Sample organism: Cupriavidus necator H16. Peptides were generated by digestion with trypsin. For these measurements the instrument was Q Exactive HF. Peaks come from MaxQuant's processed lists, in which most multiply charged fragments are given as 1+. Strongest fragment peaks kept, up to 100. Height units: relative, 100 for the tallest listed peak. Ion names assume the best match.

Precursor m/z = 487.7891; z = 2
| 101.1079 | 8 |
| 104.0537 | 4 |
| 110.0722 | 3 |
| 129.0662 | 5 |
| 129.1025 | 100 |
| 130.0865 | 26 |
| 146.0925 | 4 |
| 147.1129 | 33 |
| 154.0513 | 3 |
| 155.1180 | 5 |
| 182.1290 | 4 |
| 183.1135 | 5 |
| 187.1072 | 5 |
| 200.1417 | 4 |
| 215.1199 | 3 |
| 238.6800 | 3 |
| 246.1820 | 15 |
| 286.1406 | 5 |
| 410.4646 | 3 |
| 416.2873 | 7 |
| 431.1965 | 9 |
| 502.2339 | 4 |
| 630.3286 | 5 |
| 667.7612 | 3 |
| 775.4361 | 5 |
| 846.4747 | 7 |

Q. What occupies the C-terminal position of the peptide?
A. Lysine, K.

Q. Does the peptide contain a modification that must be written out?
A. No reportable modification.

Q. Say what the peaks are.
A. y(1) = 147.11, y(2) = 246.18, y(4) = 416.29, y(7) = 775.44, y(8) = 846.47, b(2) = 200.14, b(6) = 630.33, y(1)-H2O = 129.10, y(1)-NH3 = 130.09, b(2)-H2O = 182.13, b(2)-NH3 = 183.11, a(1) = 101.11, internal-DAV = 286.14, internal-AMID = 431.20, Imm-M = 104.05

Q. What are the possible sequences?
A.
1. KAMIDAVVK | 99%

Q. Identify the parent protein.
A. Probable extra-cytoplasmic solute receptor,putative component of transport system, tripartite tricarboxylate transport (TTT) family (H16_A3718, Q0K5E7), residues 266 to 274.

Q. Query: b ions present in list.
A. b2 and b6.

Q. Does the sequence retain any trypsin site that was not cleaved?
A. 1 found, after K1.